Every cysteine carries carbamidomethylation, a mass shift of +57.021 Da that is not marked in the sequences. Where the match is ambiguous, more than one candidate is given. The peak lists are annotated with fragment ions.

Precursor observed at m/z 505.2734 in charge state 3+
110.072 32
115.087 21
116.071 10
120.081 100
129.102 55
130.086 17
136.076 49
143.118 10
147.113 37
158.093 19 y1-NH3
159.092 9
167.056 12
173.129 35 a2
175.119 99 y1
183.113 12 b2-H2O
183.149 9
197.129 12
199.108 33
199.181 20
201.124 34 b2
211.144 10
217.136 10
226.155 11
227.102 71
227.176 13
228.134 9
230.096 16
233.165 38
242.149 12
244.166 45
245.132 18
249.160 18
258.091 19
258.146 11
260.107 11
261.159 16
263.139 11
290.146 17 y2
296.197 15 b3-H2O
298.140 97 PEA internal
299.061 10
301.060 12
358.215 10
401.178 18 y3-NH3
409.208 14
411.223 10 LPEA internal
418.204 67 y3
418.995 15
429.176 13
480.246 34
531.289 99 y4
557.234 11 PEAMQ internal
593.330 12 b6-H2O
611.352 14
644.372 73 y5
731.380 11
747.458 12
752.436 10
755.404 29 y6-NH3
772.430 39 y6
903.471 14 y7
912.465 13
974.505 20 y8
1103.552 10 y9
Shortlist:
* ISLPEAMQLLQDR	secure
Monoisotopic mass: 1512.7970 Da
Cleavages seen: 10 of 12
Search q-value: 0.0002
Precursor neutral mass: 1512.798 Da
Stretches of unproven order: I1-S2, L3-P4

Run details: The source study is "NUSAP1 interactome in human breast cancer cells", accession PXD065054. The biological material was derived from Homo sapiens. Anti-Flag magnetic bead IP from NETN lysate of MDA-MB-231 Flag-NUSAP1 cells (MG132 10 µM, 6 h); SDS-PAGE, in-gel trypsin digestion; nanoLC (EASY-nLC 1000) coupled to Q Exactive Plus; Proteome Discoverer. Conditions of this sample: strain: MDA-MB-231; material: cell lysate; genotype: stable Flag-NUSAP1 expression; health: triple-negative breast cancer; treatment: MG132; dose: 10 µM; time: 6 h; extract: anti-Flag immunoprecipitation. The proteins underwent trypsin digestion. Spectra were acquired by HCD fragmentation.